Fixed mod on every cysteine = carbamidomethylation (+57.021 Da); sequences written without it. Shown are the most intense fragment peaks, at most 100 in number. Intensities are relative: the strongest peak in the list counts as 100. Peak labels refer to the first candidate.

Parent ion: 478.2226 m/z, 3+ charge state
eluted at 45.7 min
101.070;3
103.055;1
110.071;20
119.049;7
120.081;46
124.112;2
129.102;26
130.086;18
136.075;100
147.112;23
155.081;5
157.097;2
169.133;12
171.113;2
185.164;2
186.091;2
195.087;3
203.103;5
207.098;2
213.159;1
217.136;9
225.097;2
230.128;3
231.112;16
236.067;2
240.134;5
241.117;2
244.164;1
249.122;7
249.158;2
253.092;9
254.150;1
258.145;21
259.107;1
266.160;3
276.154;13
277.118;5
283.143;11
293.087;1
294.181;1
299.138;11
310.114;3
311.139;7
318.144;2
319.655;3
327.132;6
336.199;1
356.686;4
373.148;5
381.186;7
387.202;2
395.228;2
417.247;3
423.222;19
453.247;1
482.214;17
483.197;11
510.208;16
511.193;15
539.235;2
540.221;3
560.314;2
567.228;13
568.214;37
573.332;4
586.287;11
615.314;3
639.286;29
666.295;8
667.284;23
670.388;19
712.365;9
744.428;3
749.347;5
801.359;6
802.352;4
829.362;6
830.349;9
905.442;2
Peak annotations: 147.112 is y1, 276.154 is y2, 423.222 is y3, 586.287 is y4, 749.347 is y5, 905.442 is y7, 129.102 is y1-H2O, 130.086 is y1-NH3, 258.145 is y2-H2O, 259.107 is b2-NH3, 373.148 is b3-H2O, 510.208 is b4-H2O, 511.193 is b4-NH3, 567.228 is b5-H2O, 568.214 is b5-NH3, 666.295 is b6-H2O, 667.284 is b6-NH3, 829.362 is b7-H2O, 830.349 is b7-NH3, 101.070 is a1, 157.097 is internal-GV, 195.087 is internal-HG, 225.097 is internal-DH-CO, 249.122 is internal-FE-CO, 253.092 is internal-DH, 277.118 is internal-FE, 283.143 is internal-YF-CO, 299.138 is internal-YY-CO, 310.114 is internal-DHG, 311.139 is internal-YF, 327.132 is internal-YY, 110.071 is imm(H), 120.081 is imm(F), 136.075 is imm(Y)
Sequence: QFDHGVYYFEK
Match confidence: very high, 99%
Could also be: n/a
Chemical formula: C69H89N15O19 | Precursor mass error: +0.0 ppm | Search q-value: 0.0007 | Protein match: Tetratricopeptide repeat protein (HMPREF9195_00105, A0AA87NNY9) | Residues: 223-233 | Stretches of unproven order: Q1-H4, G5-V6

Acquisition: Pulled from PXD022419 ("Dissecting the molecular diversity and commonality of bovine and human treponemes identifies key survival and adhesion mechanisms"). Sample conditions: material: cell pellet. Enzyme: trypsin. Spectrometer: Q Exactive.